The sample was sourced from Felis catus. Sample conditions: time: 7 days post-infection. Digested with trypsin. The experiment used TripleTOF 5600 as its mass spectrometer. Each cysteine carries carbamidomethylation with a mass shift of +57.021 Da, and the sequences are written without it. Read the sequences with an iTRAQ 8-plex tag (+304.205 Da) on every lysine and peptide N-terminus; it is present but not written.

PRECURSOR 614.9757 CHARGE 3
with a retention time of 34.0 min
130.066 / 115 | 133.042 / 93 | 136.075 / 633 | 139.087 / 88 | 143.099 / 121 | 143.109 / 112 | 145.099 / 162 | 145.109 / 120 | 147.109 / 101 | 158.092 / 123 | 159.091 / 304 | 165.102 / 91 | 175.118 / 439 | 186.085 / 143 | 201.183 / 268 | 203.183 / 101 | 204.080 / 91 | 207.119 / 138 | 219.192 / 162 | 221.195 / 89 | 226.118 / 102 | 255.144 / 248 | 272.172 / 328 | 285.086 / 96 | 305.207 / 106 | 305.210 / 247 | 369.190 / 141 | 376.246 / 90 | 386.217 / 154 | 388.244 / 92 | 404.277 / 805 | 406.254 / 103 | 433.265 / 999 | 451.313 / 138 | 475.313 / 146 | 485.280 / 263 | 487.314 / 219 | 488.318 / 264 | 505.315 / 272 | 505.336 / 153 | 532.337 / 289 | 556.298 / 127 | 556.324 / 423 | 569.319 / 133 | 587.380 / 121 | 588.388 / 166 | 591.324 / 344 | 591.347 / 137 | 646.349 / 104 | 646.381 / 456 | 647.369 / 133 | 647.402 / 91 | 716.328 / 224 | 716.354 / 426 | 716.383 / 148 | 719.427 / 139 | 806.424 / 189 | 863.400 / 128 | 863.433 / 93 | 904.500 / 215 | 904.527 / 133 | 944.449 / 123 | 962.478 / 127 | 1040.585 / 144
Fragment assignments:
175.118: y1
272.172: y2
386.217: y3
485.280: y4
556.324: y5
716.354: y6
863.433: y7
404.277: b1
505.336: b2
806.424: b4
158.092: y1-NH3
255.144: y2-NH3
369.190: y3-NH3
487.314: b2-H2O
962.478: b6-H2O
133.042: imm C(cam)
159.091: imm W
Rank 1: VTWDSSFCAVNPR 90%
PTMs: only the fixed ones
Molecular formula: C74[13C]7H123N22[15N]O24S
Precursor error: +0.8 ppm
Intensity explained: 35%
Bonds covered: 10 of 12
Observed mass: 1841.905 Da
Residues the ladder does not order: W3-D4